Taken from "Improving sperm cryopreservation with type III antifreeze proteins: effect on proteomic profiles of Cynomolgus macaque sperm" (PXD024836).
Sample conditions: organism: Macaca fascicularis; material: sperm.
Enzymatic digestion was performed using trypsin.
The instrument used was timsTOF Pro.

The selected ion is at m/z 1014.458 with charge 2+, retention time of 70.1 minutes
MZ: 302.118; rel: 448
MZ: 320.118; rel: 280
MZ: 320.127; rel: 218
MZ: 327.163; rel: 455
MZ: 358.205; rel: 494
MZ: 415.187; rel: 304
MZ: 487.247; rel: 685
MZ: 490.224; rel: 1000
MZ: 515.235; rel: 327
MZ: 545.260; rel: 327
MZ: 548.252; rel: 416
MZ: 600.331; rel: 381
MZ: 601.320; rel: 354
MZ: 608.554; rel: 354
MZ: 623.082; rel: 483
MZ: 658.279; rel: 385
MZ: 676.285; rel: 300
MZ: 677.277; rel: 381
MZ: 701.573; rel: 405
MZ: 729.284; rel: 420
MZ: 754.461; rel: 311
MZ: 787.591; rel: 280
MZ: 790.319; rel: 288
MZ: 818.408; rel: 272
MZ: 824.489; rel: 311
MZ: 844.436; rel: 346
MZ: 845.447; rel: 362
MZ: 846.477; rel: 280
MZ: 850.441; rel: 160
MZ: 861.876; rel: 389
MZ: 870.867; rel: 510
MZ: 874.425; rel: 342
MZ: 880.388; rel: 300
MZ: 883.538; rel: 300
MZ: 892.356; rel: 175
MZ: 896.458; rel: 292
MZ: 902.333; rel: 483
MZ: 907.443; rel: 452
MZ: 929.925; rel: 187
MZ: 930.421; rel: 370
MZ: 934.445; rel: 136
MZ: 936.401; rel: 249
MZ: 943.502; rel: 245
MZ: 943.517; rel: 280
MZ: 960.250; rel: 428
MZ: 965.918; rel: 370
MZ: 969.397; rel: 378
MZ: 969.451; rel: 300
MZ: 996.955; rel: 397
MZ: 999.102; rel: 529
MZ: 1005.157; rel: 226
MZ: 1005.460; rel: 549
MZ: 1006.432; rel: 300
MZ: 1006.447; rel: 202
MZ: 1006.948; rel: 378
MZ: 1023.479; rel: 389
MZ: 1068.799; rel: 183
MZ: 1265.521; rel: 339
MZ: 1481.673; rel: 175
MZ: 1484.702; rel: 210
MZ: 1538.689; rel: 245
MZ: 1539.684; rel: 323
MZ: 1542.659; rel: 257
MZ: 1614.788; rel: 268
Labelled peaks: y3 = 358.205, y4 = 487.247, b4 = 490.224, y5 = 600.331, b6-H2O = 658.279, b6 = 676.285, y7-H2O = 874.425, b8 = 892.356, y8-NH3 = 1006.447, y8 = 1023.479, b11 = 1265.521, y12 = 1481.673, y13 = 1538.689, y13 isotope = 1539.684
Candidate sequences:
1. GITW(diox)GEDTLMEYLENPK - probable, 85%
Molecular formula: C89H134N20O32S
Calculated mass: 2026.9194 Da
Bonds covered: 9 of 16
Observed mass: 2026.901 Da
Stretches of unproven order: G1-W4, D7-T8, M10-E11, N15-K17